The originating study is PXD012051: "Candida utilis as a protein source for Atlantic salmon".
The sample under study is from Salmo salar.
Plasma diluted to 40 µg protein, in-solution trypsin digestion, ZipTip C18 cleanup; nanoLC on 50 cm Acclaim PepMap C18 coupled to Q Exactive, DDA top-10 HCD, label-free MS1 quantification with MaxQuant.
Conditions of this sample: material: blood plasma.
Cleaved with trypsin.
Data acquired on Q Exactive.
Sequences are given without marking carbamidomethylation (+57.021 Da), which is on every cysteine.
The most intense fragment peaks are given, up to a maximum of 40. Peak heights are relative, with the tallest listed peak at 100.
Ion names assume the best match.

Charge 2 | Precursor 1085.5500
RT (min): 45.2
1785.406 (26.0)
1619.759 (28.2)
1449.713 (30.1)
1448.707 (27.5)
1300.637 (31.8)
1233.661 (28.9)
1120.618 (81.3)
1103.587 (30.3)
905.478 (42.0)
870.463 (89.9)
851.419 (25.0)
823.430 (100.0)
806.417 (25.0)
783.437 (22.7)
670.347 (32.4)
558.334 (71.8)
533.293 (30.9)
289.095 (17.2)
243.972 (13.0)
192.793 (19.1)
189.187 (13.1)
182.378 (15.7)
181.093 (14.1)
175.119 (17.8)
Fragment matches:
533.293  y5
670.347  y6
783.437  y7
870.463  y8
1120.618  y10
1300.637  b11
1103.587  y10-NH3
Sequences that fit:
1. SKDNSQNYIHISIHSAEVK (90%)
Calculated mass: 2169.0814 Da
Backbone bonds with an ion: 5 of 18
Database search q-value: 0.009
Residues whose order the peaks leave open: S1-I9, H10-I11, S15-K19